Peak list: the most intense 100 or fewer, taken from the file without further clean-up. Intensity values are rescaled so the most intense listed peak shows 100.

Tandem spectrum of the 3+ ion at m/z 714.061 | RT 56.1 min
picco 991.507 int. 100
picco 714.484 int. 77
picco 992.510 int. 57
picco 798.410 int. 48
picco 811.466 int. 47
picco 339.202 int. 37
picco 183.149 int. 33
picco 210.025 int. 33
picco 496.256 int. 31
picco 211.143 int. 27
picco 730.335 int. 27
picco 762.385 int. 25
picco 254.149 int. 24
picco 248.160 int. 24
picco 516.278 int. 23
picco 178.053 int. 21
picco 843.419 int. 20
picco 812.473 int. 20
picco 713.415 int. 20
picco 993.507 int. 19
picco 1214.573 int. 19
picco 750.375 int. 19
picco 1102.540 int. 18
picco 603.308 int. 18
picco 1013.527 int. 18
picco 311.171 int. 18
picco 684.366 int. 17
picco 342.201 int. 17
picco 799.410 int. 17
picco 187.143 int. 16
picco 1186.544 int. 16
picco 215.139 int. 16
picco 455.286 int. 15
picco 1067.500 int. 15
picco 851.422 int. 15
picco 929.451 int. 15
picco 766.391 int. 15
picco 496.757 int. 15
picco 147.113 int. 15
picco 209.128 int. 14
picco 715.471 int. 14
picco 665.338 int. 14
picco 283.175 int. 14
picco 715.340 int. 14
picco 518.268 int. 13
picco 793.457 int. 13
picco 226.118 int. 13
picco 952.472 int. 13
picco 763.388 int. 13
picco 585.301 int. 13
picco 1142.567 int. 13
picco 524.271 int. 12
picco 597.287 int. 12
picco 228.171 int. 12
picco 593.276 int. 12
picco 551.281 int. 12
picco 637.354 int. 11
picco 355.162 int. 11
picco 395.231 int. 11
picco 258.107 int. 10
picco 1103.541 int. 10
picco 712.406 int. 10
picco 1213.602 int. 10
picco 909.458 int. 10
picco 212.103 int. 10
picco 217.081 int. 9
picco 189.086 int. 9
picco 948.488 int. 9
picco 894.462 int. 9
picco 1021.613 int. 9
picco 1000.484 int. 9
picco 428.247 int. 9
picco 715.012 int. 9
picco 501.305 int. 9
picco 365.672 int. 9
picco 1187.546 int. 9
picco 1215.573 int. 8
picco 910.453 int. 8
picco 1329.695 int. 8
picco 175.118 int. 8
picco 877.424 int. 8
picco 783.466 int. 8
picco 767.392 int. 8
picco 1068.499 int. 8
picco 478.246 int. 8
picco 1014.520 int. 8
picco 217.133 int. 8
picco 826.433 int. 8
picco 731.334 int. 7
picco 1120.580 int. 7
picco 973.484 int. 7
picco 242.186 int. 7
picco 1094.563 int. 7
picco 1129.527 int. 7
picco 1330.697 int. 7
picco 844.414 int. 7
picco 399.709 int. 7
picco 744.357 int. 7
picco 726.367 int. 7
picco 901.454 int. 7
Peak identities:
- 147.11: y1 +K
- 248.16: y2 +T
- 395.23: y3 +F
- 524.27: y4 +E
- 637.35: y5 +L
- 766.39: y6 +E
- 894.46: y7 +Q
- 991.51: y8 +P
- 496.26: y8²⁺
- 1329.70: y11 +PLQ
- 242.19: b2 +LK
- 501.31: b5 +TSA
- 712.41: b8 +PGG
- 811.47: b9 +V
- 1021.61: b11 +PL
- 877.42: y7-NH3
- 973.48: y8-H2O
- 1102.54: y9-NH3
- 551.28: y9-H2O²⁺
- 793.46: b9-H2O
- 783.47: a9
- 212.10: internal-PGG
- 226.12: internal-APG
- 254.15: internal-GVP
- 311.17: internal-PGGV
- 339.20: internal-PLQ
- 355.16: internal-PQE
- 597.29: internal-PQELE
- 744.36: internal-PQELEF
- 496.76: y8²⁺ M+1
- 767.39: y6 M+1
- 812.47: b9 M+1
- 992.51: y8 M+1
- 993.51: y8 M+2
- 1103.54: y9-NH3 M+1
- 1330.70: y11 M+1
Sequence: LKTSAPGGVPLQPQELEFTK, very strong
Mods: none
Monoisotopic mass: 2139.1576 Da
Matched intensity: 40%
Backbone bonds with an ion: 13 of 19
Species: Rattus norvegicus
Measured neutral mass: 2139.161 Da
Residues the ladder does not order: L1-K2, T3-A5, P6-G8, P10-L11

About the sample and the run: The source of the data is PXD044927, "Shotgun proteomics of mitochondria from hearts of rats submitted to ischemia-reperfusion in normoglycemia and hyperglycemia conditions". Sample source (organism): Rattus norvegicus. Digestion: trypsin. The data come from Q Exactive HF.